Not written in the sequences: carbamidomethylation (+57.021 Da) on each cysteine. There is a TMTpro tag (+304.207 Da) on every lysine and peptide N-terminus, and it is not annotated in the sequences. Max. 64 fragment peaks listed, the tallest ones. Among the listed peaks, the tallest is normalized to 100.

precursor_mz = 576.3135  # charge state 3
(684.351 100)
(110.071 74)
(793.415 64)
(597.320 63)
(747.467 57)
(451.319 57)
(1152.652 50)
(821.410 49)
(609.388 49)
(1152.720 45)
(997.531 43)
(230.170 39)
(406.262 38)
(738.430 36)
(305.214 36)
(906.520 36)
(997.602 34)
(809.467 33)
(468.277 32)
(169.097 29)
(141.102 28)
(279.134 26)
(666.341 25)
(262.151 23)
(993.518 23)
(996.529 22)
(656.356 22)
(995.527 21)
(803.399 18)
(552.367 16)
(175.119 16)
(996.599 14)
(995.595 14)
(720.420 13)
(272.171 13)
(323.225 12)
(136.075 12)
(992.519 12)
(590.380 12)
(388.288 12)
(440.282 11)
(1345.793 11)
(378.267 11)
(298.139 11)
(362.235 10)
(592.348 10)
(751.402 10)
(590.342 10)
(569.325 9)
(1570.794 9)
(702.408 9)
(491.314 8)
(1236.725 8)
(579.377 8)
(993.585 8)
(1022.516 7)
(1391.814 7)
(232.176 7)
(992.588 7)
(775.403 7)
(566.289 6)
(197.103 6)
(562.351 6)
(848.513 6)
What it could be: {"YESHPAEGTK": "firm, 99%"}
Modified residues: only the fixed ones
Elemental formula: C64[13C]14H121N15[15N]4O24
Precursor error: +0.2 ppm
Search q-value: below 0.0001
From protein: YLP motif-containing protein 1 (Ylpm1, D3YWX2)
Position in protein: 792-801
Species: Mus musculus
Observed mass: 1725.919 Da
Ion assignments:
| m/z | ion |
|---|---|
| 110.071 | imm(H) |
| 136.075 | imm(Y) |
| 141.102 | internal PA-CO |
| 169.097 | internal PA |
| 298.139 | internal PAE |
| 305.214 | cleaved tag |
| 440.282 | a1 |
| 451.319 | y1 |
| 468.277 | b1 |
| 552.367 | y2 |
| 569.325 | a2 |
| 597.320 | b2 |
| 609.388 | y3 |
| 656.356 | a3 |
| 666.341 | b3-H2O |
| 684.351 | b3 |
| 720.420 | y4-H2O |
| 738.430 | y4 |
| 793.415 | a4 |
| 803.399 | b4-H2O |
| 809.467 | y5 |
| 821.410 | b4 |
| 906.520 | y6 |

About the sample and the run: Sample species: Mus musculus. The sample: material: chondrocytes; extract: total protein (unenriched); fraction: 09. The sample was digested using trypsin. The experiment used Orbitrap Fusion Lumos as its mass spectrometer.